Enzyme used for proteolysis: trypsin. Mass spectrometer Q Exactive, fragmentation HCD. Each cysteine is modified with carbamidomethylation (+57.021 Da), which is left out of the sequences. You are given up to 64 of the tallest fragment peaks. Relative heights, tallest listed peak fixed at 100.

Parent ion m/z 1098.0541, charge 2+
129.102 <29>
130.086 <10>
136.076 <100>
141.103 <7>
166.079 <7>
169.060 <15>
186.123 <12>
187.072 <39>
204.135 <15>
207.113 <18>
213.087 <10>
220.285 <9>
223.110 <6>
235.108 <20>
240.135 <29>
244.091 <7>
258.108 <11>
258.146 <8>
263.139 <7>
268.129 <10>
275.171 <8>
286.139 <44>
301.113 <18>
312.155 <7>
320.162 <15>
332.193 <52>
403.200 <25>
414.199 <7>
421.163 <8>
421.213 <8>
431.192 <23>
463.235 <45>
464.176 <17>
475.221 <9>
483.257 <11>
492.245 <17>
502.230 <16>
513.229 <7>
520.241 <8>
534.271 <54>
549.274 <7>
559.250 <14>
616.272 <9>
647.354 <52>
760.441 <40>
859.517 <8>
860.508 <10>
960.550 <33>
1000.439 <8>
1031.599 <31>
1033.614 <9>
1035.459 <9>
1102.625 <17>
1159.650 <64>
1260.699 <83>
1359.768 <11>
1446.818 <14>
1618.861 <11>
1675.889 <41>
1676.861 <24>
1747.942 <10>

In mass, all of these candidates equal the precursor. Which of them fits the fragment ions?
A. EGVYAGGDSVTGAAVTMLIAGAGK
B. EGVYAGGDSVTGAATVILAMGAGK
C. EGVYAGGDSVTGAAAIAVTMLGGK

Chosen: B (EGVYAGGDSVTGAATVILAMGAGK).

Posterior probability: 0.99
Peak labels: y2 at 204.135, y3 at 275.171, y4 at 332.193, y5 at 463.235, y6 at 534.271, y7 at 647.354, y8 at 760.441, y9 at 859.517, y10 at 960.550, y11 at 1031.599, y12 at 1102.625, y13 at 1159.650, y14 at 1260.699, y15 at 1359.768, y16 at 1446.818, y18 at 1618.861, y19 at 1675.889, b2 at 187.072, b3 at 286.139, b5 at 520.241, y1-18 at 129.102, y1-17 at 130.086, y2-18 at 186.123, b2-18 at 169.060, b3-18 at 268.129, b4-18 at 431.192, b5-18 at 502.230, b6-18 at 559.250, b7-18 at 616.272, a3 at 258.146, a5 at 492.245, internal YA-28 at 207.113, internal YA at 235.108, internal VY at 263.139, internal AGGD at 301.113, internal GVY at 320.162, immonium Y at 136.076